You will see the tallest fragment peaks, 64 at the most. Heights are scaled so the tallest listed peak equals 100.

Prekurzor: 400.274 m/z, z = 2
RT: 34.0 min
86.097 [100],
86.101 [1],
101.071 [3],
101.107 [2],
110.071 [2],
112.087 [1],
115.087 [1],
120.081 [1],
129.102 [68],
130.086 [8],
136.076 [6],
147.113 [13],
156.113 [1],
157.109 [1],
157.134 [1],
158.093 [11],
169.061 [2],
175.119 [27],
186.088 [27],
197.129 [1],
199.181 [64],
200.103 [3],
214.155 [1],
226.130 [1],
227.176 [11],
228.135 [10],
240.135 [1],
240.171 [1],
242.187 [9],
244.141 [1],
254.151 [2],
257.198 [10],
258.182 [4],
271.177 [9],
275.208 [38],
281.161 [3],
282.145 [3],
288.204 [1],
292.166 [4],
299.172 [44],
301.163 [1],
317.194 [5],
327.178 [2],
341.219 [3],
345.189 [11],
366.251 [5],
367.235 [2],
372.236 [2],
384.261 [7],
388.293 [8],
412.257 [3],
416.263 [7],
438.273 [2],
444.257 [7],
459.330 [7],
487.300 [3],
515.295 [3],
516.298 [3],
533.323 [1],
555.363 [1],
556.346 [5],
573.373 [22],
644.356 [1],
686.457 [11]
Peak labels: 86.097: Imm-L/I | 129.102: y(1)-H2O | 199.181: a(2) | 299.172: internal-INA | 275.208: y(2) | 186.088: internal-NA | 573.373: y(5) | 147.113: y(1) | 158.093: internal-NA-CO | 686.457: y(6) | 227.176: b(2) | 228.135: internal-IN | 257.198: y(2)-H2O | 242.187: internal-IK | 130.086: y(1)-NH3 | 388.293: y(3) | 459.330: y(4) | 384.261: a(4) | 556.346: y(5)-NH3 | 258.182: y(2)-NH3 | 341.219: b(3) | 412.257: b(4) | 101.107: Imm-K
Interpretation: IINAIKK [0.99]
Share of listed intensity explained: 78%; Cleavages seen: 6 of 6; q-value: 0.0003; Protein's organism: Fusobacterium nucleatum; Order not shown by the fragments: none

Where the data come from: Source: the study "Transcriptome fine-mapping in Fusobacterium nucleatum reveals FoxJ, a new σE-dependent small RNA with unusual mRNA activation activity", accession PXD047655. The analysed material came from Fusobacterium nucleatum subsp. nucleatum ATCC 23726. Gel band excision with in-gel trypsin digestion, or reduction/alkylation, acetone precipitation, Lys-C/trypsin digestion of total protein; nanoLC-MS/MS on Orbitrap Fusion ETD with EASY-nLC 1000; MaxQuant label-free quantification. The sample: strain: ATCC 23726; material: cells; genome: NZ_CP028109.1. Enzyme used for proteolysis: trypsin. MS/MS on Orbitrap Fusion, fragmentation by HCD.